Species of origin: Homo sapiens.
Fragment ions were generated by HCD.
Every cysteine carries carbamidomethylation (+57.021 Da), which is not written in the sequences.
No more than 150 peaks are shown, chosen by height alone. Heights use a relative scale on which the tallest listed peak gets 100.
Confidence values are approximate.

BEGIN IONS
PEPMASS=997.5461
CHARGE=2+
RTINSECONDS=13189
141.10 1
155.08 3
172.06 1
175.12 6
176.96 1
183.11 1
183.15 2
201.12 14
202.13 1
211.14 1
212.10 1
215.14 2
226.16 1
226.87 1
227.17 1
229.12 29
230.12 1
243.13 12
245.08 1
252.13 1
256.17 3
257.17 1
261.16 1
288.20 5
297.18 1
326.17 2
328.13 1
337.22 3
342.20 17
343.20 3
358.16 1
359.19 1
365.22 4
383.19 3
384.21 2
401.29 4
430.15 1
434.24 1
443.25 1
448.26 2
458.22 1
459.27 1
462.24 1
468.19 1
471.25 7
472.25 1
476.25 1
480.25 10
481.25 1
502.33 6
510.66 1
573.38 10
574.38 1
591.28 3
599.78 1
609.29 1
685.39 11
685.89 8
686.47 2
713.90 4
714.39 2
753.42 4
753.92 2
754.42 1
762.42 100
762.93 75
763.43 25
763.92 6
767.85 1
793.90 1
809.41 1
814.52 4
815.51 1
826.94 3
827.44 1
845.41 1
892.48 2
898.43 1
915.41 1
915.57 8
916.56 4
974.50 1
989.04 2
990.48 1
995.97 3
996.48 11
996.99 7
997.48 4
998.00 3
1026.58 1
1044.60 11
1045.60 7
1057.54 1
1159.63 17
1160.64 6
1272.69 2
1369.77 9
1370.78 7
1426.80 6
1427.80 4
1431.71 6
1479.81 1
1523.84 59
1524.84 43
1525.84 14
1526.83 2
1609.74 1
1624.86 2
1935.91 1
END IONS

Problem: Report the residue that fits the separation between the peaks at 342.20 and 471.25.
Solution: The gap amounts to 129.05; the matching residue is glutamate (E) at residue mass 129.04.

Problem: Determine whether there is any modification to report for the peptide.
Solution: No, none.

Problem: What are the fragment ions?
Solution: 175.12 y1+ +R, 288.20 y2+ +L, 401.29 y3+ +I, 502.33 y4+ +T, 573.38 y5+ +A, 686.47 y6+ +I, 814.52 y7+ +Q, 915.57 y8+ +T, 1044.60 y9+ +E, 1159.63 y10+ +D, 1369.77 y12+ +PL, 685.39 y12++, 1426.80 y13+ +G, 713.90 y13++, 1523.84 y14+ +P, 762.42 y14++, 826.94 y15++ +E, 229.12 b2+ +DL, 342.20 b3+ +L, 471.25 b4+ +E, 1026.58 y9-H2O+, 753.42 y14-H2O++, 201.12 a2+, 443.25 a4+, 989.04 precursor-NH3++, 155.08 internal PG, 183.15 internal PL-CO, 211.14 internal PL, 215.14 internal TI, 227.17 internal LL, 243.13 internal LE, 245.08 internal DE, 252.13 internal PGP, 326.17 internal PLD, 358.16 internal LDE, 365.22 internal PGPL, 383.19 internal GPLD, 480.25 internal PGPLD, 609.29 internal PGPLDE, 202.13 a2+ M+1, 230.12 b2+ M+1, 343.20 b3+ M+1, 472.25 b4+ M+1, 481.25 internal PGPLD M+1, 574.38 y5+ M+1, 685.89 y12++ M+1, 714.39 y13++ M+1, 753.92 y14-H2O++ M+1, 754.42 y14-H2O++ M+2, 762.93 y14++ M+1, 763.43 y14++ M+2, 763.92 y14++ M+3, 827.44 y15++ M+1, 1045.60 y9+ M+1, 1160.64 y10+ M+1, 1370.78 y12+ M+1, 1427.80 y13+ M+1, 1524.84 y14+ M+1, 1525.84 y14+ M+2

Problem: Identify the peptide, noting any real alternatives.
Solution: DLLEPGPLDETQIATILR
Estimated confidence: 99%
Could also be: -

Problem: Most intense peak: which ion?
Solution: Ion y14++ is the peak at m/z 762.42: the last 14 residues (PGPLDETQIATILR), charge 2+.

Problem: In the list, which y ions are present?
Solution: y1, y2, y3, y4, y5, y6, y7, y8, y9, y10, y12, y13, y14 and y15.